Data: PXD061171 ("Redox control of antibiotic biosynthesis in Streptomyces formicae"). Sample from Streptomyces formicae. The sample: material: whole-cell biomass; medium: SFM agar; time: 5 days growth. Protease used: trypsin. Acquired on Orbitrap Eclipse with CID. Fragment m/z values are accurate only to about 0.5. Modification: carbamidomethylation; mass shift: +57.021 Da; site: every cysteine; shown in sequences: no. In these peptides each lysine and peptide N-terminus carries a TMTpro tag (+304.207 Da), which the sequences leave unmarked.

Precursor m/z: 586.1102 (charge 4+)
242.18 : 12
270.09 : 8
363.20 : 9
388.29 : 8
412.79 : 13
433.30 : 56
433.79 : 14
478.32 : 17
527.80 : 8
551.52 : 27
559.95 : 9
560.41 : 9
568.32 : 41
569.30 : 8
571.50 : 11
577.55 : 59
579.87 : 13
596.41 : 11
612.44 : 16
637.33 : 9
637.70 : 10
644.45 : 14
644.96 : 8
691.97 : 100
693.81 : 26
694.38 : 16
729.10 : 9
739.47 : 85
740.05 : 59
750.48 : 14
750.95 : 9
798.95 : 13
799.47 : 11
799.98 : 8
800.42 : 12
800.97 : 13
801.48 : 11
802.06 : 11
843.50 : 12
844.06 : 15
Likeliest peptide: HTLSVLVENKPGVLAR (0.90)
Mods: only the fixed ones | Chemical formula: C93[13C]14H183N25[15N]4O28 | Precursor mass error: -0.9 ppm | Share of listed intensity explained: 21% | Bond coverage: 7 of 15 | Protein's organism: Streptomyces formicae | Order taken from the database: H1-L3, N9-K10, P11-R16
Annotated peaks:
242.18 : 12 = none
270.09 : 8 = none
363.20 : 9 = none
388.29 : 8 = none
412.79 : 13 = none
433.30 : 56 = none
433.79 : 14 = none
478.32 : 17 = b6(2+)
527.80 : 8 = none
551.52 : 27 = none
559.95 : 9 = none
560.41 : 9 = none
568.32 : 41 = none
569.30 : 8 = none
571.50 : 11 = none
577.55 : 59 = b10(3+)
579.87 : 13 = y8(2+)
596.41 : 11 = none
612.44 : 16 = y6
637.33 : 9 = none
637.70 : 10 = none
644.45 : 14 = y9(2+)
644.96 : 8 = none
691.97 : 100 = none
693.81 : 26 = none
694.38 : 16 = y10(2+)
729.10 : 9 = none
739.47 : 85 = none
740.05 : 59 = none
750.48 : 14 = y11(2+)
750.95 : 9 = none
798.95 : 13 = none
799.47 : 11 = none
799.98 : 8 = none
800.42 : 12 = y12(2+)
800.97 : 13 = none
801.48 : 11 = none
802.06 : 11 = none
843.50 : 12 = y13(2+)
844.06 : 15 = none